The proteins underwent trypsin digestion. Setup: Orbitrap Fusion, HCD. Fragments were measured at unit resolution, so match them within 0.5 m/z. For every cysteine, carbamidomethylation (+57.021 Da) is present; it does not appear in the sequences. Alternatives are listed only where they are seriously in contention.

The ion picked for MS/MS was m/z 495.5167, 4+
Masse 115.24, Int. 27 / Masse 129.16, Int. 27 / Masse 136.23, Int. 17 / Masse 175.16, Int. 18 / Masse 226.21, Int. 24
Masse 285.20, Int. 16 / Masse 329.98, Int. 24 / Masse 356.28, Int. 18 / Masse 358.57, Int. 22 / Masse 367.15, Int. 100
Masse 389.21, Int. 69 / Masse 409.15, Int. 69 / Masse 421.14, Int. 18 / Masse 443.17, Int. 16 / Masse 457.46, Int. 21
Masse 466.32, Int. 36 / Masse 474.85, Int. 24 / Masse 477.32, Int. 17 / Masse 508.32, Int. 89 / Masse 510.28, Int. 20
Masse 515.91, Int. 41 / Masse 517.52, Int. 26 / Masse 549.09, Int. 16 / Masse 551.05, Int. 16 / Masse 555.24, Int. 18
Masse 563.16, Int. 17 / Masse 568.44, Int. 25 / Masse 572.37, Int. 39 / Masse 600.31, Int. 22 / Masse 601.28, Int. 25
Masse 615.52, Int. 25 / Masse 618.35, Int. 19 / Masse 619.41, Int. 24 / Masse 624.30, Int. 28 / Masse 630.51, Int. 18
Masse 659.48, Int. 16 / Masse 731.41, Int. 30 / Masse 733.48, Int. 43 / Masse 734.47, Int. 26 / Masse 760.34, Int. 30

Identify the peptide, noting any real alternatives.
1. RTYKVDANIGQPQVAYR - 99%

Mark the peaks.
ion	m/z
a1	129.16
imm(Y)	136.23
y1	175.16
y6^2	367.15
y3	409.15
b3	421.14
b8^2	474.85
y4	508.32
b10-H2O^2	551.05
y5-H2O	618.35
y5-NH3	619.41
b11^2	624.30
y6	733.48
y6 isotope	734.47